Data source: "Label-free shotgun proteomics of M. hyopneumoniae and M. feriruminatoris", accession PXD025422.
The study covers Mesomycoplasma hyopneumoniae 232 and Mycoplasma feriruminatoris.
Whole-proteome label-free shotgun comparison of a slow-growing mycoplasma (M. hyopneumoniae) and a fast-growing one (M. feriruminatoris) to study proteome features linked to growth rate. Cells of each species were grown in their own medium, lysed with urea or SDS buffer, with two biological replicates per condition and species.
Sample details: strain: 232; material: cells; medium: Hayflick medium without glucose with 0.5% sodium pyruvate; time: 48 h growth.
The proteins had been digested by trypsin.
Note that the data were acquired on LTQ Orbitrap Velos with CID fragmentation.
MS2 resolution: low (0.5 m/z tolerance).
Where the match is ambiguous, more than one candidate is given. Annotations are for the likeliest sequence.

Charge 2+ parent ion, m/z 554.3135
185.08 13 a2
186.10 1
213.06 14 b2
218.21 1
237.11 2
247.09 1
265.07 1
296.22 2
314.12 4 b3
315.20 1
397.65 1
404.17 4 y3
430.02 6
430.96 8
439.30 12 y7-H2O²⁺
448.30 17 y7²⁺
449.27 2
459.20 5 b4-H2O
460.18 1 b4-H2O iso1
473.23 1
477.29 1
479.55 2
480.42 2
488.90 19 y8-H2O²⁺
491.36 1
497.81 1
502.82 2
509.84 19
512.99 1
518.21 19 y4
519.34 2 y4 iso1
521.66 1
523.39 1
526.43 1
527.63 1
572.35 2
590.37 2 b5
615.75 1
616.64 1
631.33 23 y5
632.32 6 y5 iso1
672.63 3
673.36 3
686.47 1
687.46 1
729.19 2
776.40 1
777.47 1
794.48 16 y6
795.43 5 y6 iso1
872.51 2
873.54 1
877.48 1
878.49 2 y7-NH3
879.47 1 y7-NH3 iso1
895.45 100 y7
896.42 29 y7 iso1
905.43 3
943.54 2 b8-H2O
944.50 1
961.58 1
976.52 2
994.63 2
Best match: LVTYLNWAK, probability 99%
PTMs: none
Theoretical neutral mass: 1106.6124 Da
Cleavages seen: 5 of 8
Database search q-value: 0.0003
Source protein: methylmalonate-semialdehyde dehydrogenase (CoA acylating) (mmsA, Q601P8)
Species: Mesomycoplasma hyopneumoniae
Measured neutral mass: 1106.612 Da
Order not fixed by the main ion series: L1-V2, W7-K9